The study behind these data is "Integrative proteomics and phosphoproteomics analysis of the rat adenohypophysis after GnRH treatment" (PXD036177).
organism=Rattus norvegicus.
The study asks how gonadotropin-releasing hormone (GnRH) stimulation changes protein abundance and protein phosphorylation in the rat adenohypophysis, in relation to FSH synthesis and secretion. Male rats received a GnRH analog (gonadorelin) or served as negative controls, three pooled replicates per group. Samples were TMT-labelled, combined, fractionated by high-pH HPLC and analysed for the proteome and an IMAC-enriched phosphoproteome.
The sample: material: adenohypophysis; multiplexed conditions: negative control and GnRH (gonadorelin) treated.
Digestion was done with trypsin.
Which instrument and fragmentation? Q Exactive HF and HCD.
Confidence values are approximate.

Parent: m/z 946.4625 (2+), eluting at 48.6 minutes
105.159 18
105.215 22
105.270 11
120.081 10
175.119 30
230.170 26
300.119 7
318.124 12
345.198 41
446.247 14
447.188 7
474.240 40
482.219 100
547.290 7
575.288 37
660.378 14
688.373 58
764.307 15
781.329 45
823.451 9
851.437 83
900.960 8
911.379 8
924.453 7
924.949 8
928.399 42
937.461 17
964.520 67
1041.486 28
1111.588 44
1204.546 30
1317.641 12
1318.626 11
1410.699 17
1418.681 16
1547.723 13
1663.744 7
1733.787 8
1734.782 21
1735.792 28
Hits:
* [TMT6plex]-DETLYIFPSDFC[Carbamidomethyl]R [very high, 99%]
Modified residues: a TMT 6/10/11-plex tag on the N-terminus and carbamidomethylation on C12 | Precursor error: +4.2 ppm | Matched intensity: 84% | Protein match: Lysosome membrane protein 2 (Scarb2, P27615) | Organism: Rattus norvegicus | Order not shown by the fragments: P8-D10, F11-C12
Peak labels: 120.081 [immonium F]; 175.119 [y1]; 230.170 [whole tag]; 300.119 [internal PSD]; 318.124 [y2-NH3]; 345.198 [b1]; 446.247 [a2]; 447.188 [internal FPSD]; 474.240 [b2]; 482.219 [y3]; 547.290 [a3]; 575.288 [b3]; 660.378 [a4]; 688.373 [b4]; 764.307 [y6-NH3]; 781.329 [y6]; 851.437 [b5]; 911.379 [y7-NH3]; 928.399 [y7]; 937.461 [precursor-H2O^2]; 964.520 [b6]; 1041.486 [y8]; 1111.588 [b7]; 1204.546 [y9]; 1317.641 [y10]; 1410.699 [b10]; 1418.681 [y11]; 1547.723 [y12]